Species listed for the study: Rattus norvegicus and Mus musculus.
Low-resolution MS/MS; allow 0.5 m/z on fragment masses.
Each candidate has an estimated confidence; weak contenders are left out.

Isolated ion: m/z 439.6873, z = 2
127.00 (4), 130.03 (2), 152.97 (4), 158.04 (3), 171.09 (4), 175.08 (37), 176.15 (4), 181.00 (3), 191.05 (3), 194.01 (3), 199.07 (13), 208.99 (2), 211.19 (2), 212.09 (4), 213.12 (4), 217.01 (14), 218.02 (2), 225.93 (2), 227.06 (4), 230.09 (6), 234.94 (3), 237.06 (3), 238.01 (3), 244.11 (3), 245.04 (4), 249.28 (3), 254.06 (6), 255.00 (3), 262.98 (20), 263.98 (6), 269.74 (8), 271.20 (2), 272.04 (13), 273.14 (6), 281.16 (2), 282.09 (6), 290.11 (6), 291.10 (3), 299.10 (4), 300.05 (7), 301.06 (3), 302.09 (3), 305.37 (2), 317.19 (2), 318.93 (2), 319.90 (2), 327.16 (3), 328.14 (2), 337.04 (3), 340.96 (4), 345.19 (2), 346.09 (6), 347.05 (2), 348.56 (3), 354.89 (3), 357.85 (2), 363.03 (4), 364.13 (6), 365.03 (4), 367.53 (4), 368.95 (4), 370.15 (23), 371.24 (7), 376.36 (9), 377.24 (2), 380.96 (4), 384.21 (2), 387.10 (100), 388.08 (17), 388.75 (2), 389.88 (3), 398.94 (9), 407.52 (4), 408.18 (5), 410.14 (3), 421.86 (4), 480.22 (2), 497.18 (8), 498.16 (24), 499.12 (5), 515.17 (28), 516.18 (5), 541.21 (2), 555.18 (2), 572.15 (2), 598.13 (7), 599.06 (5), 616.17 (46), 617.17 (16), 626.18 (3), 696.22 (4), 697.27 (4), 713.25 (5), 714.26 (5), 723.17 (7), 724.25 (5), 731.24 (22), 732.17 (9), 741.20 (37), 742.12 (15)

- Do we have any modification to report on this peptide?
  Affirmative: oxidation on M1.

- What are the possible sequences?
  M(ox)DTQPDR (prob. 0.99)

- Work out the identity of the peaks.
    175.08 y(1)
  290.11 y(2)
  387.10 y(3)
  515.17 y(4)
  616.17 y(5)
  731.24 y(6)
  262.98 b(2)
  364.13 b(3)
  158.04 y(1)-NH3
  272.04 y(2)-H2O
  370.15 y(3)-NH3
  497.18 y(4)-H2O
  498.16 y(4)-NH3
  713.25 y(6)-H2O
  245.04 b(2)-H2O
  346.09 b(3)-H2O
  572.15 b(5)-NH3
  371.24 y(3)-NH3 13C
  388.08 y(3) 13C
  499.12 y(4)-NH3 13C
  516.18 y(4) 13C
  617.17 y(5) 13C
  732.17 y(6) 13C